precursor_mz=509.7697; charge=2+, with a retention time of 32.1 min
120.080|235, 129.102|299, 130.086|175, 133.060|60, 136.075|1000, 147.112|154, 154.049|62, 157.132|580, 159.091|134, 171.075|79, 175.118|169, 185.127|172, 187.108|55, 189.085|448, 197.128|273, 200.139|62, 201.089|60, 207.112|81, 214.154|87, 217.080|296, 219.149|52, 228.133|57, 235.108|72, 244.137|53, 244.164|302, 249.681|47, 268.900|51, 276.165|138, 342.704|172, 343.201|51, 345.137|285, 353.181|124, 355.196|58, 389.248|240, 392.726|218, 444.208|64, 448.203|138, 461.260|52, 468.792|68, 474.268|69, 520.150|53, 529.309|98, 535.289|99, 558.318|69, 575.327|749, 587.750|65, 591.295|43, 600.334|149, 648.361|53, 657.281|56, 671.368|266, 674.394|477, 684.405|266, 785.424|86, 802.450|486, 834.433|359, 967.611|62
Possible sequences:
  SEQVWLTR (high, 99%)
Formula: C45H71N13O14
Calculated monoisotopic mass: 1017.5243 Da
Matched intensity: 37%
Backbone bonds with an ion: 6 of 7
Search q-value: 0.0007
Protein: NOT2/NOT3/NOT5 C-terminal domain-containing protein (ntl-2, Q10923)
Protein positions: 303-310
Taxon: Caenorhabditis elegans
Precursor neutral mass: 1017.525 Da
Stretches of unproven order: S1-E2
Fragment annotation: y4 at 575.327, y6 at 802.450, y5 at 674.394, a2 at 189.085, b2 at 217.080, b3 at 345.137, y3 at 389.248, y6-H2O 2+ at 392.726, y1 at 175.118, y2 at 276.165, W immonium at 159.091, y6-NH3 at 785.424, b4 at 444.208

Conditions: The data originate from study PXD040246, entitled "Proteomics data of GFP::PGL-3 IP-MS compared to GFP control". The sample is from Caenorhabditis elegans. The sample: material: embryos; treatment: heat stress (26 °C); extract: GFP-Trap immunoprecipitation. The digest was prepared with trypsin. Instrument used: Orbitrap Exploris 480. Fragmentation used: HCD.